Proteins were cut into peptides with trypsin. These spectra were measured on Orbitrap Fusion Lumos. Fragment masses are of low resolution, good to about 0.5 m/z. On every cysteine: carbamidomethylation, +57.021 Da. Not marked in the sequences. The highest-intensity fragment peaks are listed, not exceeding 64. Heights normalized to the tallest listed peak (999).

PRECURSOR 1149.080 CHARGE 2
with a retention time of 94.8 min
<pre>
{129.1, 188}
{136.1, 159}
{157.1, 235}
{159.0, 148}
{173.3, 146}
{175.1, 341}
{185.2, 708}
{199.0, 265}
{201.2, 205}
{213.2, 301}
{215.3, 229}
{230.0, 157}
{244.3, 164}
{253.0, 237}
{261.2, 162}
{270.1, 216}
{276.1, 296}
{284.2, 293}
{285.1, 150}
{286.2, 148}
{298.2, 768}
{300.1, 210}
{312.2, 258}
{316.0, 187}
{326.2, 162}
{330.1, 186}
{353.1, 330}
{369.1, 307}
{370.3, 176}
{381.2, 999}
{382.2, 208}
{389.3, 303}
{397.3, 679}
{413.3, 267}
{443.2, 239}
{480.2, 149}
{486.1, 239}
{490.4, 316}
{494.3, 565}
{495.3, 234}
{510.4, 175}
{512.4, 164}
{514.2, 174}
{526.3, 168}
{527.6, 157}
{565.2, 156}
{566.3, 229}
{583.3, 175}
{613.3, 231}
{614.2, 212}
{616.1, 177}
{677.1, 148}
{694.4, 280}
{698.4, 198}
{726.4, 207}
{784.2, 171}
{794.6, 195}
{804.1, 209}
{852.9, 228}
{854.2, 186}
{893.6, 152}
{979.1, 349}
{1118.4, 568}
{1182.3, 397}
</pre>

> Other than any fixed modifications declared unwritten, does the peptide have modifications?
Affirmative: oxidation on M10 and oxidation on M13.

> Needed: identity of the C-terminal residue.
That is arginine (R).

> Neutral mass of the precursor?
Multiplying (m/z − 1.00728) by 2 gives a neutral mass of 2296.145 Da.

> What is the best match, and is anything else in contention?
1. IALVLTDLEM[Oxidation]PEM[Oxidation]DGFTLTR (0.90)

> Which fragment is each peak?
y1-H2O or a2 157.1, y1 175.1, b2 185.2, y2 276.1, b3 298.2, y3 389.3, b4 397.3, y4 490.4, b5 510.4, y6 694.4, a7 698.4, b7 726.4

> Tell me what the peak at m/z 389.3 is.
At m/z 389.3 the ion is y3, which denotes the last 3 residues (LTR), charge 1+.

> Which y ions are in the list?
y1, y2, y3, y4 and y6.